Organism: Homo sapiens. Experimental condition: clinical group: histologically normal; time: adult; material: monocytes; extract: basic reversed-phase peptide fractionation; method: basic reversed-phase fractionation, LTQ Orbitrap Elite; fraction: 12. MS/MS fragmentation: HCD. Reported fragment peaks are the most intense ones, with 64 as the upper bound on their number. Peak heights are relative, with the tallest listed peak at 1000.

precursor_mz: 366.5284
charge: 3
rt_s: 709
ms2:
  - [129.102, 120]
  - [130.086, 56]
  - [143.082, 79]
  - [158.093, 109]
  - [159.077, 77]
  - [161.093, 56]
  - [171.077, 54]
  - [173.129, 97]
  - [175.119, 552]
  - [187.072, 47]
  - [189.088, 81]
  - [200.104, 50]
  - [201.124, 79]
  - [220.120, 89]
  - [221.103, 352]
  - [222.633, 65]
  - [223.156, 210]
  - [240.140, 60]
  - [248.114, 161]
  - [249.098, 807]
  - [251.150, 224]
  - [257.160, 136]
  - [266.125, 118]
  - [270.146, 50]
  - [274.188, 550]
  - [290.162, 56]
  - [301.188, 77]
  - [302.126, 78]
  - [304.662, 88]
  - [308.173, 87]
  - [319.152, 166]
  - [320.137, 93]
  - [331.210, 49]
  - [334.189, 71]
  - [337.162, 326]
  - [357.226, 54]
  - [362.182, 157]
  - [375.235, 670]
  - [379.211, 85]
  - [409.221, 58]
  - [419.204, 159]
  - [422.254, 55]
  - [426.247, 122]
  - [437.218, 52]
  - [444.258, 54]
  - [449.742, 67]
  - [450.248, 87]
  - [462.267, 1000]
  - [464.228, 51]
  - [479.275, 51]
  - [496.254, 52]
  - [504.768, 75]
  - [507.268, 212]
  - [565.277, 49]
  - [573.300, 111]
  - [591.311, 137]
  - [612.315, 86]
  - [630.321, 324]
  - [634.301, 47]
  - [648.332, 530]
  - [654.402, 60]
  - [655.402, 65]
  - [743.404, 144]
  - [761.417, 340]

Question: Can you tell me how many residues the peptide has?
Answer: Residue count: 10.

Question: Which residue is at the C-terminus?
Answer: Arginine, i.e. R.

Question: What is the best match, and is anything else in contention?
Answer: AQHLGESTVR
How sure: confident

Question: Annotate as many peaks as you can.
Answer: 158.093 y1-NH3, 159.077 internal GE-CO, 161.093 internal ST-CO, 171.077 internal ST-H2O, 173.129 internal TV-CO, 175.119 y1, 187.072 internal GE, 189.088 internal ST, 200.104 b2, 201.124 internal TV, 222.633 y4-H2O(2+), 223.156 internal HL-CO, 251.150 internal HL, 257.160 y2-NH3, 266.125 internal QH, 274.188 y2, 308.173 internal HLG, 319.152 b3-H2O, 320.137 b3-NH3, 337.162 b3, 357.226 y3-H2O, 375.235 y3, 379.211 internal QHL, 422.254 a4, 437.218 internal HLGE, 444.258 y4-H2O, 449.742 y8(2+), 450.248 b4, 462.267 y4, 479.275 a5, 504.768 y9-H2O(2+), 507.268 b5, 573.300 y5-H2O, 591.311 y5, 630.321 y6-H2O, 648.332 y6, 743.404 y7-H2O, 761.417 y7

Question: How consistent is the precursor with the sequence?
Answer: theoretical_mz=366.5281; error=+0.8 ppm.

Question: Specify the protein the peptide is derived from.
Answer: ATP synthase F(1) complex subunit beta, mitochondrial (ATP5F1B, P06576), residues 100 to 109.

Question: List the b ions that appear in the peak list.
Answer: b2, b3, b4 and b5.

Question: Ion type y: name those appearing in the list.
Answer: y1, y2, y3, y4, y5, y6, y7 and y8.